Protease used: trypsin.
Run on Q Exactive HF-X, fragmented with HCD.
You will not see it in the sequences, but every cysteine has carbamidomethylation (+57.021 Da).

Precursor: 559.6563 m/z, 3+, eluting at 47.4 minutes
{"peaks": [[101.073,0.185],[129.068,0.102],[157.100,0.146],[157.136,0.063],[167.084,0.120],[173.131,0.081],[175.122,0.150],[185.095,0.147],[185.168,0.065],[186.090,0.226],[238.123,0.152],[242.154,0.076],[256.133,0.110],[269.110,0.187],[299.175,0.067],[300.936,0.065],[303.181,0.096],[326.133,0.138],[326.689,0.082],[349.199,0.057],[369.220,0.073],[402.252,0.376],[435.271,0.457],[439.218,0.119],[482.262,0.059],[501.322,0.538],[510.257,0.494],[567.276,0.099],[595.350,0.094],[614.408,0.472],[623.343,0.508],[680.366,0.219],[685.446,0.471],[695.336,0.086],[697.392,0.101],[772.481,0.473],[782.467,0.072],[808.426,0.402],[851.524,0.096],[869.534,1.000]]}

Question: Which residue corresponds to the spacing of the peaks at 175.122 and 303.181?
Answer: Measured gap 128.059 versus residue mass 128.059: a match to glutamine (Q).

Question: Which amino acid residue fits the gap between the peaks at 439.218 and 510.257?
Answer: That is a gap of 71.039, so it matches alanine (A) (residue mass 71.037).

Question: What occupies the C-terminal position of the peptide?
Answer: It is arginine (R).

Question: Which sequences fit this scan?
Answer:
#1 MHGLAIGQPSALVVQR (0.99)

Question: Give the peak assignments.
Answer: 101.07 imm Q; 157.10 internal PS-CO; 167.08 internal PS-H2O; 175.12 y1; 185.10 internal PS; 186.09 internal GQ; 238.12 internal PSA-H2O; 242.15 internal GLA; 256.13 internal PSA; 269.11 b2; 299.18 internal IGQ; 303.18 y2; 326.13 b3; 369.22 internal PSAL; 402.25 y3; 435.27 y8^2+; 439.22 b4; 482.26 a5; 501.32 y4; 510.26 b5; 595.35 a6; 614.41 y5; 623.34 b6; 680.37 b7; 685.45 y6; 772.48 y7; 808.43 b8; 851.52 y8-H2O; 869.53 y8